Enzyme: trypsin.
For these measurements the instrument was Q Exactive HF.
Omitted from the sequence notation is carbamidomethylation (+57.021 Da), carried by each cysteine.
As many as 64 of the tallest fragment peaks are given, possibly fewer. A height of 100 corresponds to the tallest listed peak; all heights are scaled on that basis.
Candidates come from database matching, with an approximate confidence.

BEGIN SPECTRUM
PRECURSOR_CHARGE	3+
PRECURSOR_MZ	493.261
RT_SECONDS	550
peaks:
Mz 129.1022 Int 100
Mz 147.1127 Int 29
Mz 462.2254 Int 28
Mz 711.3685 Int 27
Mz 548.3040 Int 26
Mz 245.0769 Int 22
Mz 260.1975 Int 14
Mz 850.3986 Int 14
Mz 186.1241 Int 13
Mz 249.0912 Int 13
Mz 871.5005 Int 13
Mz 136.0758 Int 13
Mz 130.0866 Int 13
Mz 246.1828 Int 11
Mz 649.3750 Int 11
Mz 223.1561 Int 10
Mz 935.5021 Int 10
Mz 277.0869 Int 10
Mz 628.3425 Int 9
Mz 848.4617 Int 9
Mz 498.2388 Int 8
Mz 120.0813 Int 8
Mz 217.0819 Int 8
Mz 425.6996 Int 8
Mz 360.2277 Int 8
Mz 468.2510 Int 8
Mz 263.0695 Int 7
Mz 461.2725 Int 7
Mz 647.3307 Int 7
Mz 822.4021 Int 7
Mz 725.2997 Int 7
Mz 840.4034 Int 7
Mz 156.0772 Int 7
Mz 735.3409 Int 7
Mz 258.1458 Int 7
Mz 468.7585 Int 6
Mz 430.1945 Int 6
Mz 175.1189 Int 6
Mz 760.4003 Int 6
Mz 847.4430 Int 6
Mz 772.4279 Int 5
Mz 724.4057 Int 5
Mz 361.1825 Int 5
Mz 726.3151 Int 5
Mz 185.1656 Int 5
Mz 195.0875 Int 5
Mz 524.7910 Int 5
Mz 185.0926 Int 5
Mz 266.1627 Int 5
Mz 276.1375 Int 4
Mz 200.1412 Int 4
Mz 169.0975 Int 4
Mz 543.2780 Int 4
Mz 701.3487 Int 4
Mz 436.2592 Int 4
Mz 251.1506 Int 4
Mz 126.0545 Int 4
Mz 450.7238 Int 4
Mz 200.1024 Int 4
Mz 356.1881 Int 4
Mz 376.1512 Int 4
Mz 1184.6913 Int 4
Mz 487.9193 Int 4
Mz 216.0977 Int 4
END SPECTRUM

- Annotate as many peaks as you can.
  147.1127 -> y1, 649.3750 -> y5, 848.4617 -> y7, 935.5021 -> y8, 468.2510 -> y8++, 524.7910 -> y9++, 186.1241 -> b2, 430.1945 -> b4, 543.2780 -> b5, 701.3487 -> b7, 129.1022 -> y1-H2O, 130.0866 -> y1-NH3, 760.4003 -> y6-NH3, 871.5005 -> y8-CH4SO, 169.0975 -> b2-NH3

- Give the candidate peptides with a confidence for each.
  GKDEISAQNLM[+15.9949]KK (very high)

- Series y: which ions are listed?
  y1, y5, y7, y8 and y9.

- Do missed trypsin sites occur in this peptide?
  No cut occurred after K2 and K12, so the count is 2.

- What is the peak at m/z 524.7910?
  m/z 524.7910: y9++, the last 9 residues (ISAQNLMKK), charge 2+.

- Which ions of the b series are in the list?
  b2, b4, b5 and b7.